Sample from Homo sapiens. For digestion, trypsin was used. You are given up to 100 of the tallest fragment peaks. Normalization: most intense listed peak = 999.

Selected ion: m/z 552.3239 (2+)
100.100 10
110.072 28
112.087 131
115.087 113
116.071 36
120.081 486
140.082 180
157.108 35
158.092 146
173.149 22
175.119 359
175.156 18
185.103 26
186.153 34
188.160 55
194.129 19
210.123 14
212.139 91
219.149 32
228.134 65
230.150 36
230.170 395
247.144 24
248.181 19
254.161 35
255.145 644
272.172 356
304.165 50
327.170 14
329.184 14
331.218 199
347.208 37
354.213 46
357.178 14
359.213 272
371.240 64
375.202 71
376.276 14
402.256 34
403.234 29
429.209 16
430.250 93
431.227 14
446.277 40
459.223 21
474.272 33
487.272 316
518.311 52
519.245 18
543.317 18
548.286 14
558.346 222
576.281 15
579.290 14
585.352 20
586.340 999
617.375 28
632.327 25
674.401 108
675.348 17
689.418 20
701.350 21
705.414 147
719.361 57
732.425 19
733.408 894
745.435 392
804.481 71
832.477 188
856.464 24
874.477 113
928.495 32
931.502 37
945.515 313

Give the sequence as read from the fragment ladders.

Precursor (2+) at m/z 552.3239: neutral mass 1102.633 Da.

y ladder, starting at 19.018 for water plus a proton, read from the C-terminus:
y1 175.119: +156.101 = R
y2 272.172: +97.053 = P
y3 371.240: +99.068 = V
y4 518.311: +147.071 = F
y5 617.375: +99.064 = V
y6 674.401: +57.026 = G
y7 745.435: +71.034 = A
MH+ - last y ion: 358.21 = E with the terminal +229.16

With a proton (1.007) as the starting point, the b ladder from the N-terminus reads:
b1 359.213: +358.206 = E with the terminal +229.16
b2 430.250: +71.037 = A
b3 487.272: +57.022 = G
b4 586.340: +99.068 = V
b5 733.408: +147.068 = F
b6 832.477: +99.069 = V
End of the b ladder to MH+ - H2O: 253.15 = a gap that fits P + R (order open)

The sequence assigned to this spectrum is (+229.16)-EAGVFVPR, and its computed mass is 1102.634 Da.

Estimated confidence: confident
Annotated peaks: immonium R-NH3 112.087, immonium F 120.081, y1-H2O 157.108, y1-NH3 158.092, y1 175.119, VF-CO internal 219.149, AGV internal 228.134, cleaved tag 230.170, VF internal 247.144, y2-H2O 254.161, y2-NH3 255.145, y2 272.172, GVF internal 304.165, a1 331.218, y3-NH3 354.213, b1 359.213, y3 371.240, AGVF internal 375.202, a2 402.256, GVFV internal 403.234, b2 430.250, b3 487.272, y4 518.311, parent-H2O^2 543.317, a4 558.346, b4 586.340, y5 617.375, y6 674.401, a5 705.414, b5 733.408, y7 745.435, a6 804.481, b6 832.477